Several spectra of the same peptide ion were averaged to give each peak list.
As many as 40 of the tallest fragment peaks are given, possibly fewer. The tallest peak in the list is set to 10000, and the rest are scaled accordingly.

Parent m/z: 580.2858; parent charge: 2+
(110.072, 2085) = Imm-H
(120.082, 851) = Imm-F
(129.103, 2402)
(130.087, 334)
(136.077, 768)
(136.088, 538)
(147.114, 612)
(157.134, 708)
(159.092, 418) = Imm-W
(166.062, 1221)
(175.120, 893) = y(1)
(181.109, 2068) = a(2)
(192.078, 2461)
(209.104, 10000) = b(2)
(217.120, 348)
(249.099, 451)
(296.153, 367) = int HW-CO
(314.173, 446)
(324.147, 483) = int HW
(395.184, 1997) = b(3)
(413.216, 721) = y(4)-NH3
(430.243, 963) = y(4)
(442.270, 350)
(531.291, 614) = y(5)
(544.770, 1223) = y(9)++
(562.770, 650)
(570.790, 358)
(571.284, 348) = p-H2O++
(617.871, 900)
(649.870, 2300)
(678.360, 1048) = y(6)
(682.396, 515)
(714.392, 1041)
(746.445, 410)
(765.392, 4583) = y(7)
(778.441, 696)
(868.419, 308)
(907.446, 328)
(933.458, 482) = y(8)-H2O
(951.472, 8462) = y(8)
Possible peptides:
1. AHWSFTPGTR	secure
Bond coverage: 7 of 9
Order taken from the database: P7-T9

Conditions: The sample analysed here came from Escherichia coli. Spectra were acquired by HCD fragmentation.